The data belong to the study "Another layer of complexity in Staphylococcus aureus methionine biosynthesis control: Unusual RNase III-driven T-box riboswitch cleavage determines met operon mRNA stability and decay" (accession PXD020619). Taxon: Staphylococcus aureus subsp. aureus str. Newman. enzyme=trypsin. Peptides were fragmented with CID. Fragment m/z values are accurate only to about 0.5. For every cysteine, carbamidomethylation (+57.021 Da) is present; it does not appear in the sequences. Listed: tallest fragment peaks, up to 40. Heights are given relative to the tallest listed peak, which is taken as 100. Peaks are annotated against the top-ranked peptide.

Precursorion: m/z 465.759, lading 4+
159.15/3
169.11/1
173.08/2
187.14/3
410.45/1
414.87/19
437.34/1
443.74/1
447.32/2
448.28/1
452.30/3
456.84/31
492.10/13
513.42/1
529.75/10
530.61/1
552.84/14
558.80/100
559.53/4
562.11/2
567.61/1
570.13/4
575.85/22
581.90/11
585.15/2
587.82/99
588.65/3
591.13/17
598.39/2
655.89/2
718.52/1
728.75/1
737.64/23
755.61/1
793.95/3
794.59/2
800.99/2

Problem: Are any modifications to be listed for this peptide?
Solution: The answer is no.

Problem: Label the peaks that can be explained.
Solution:
- 558.80: y14^3
- 587.82: y15^3
- 737.64: y12^2
- 552.84: y14-H2O^3
- 492.10: y12^3
- 581.90: y15-H2O^3
- 529.75: y9^2 or y13^3
- 187.14: b2
- 793.95: y13^2
- 159.15: a2
- 800.99: b14^2

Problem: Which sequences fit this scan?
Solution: VSSIYDHLVKEESLIK
Probability: 99%

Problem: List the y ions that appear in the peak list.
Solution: y12, y13, y14 and y15.

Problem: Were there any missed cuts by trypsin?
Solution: 1, on the C-terminal side of K10.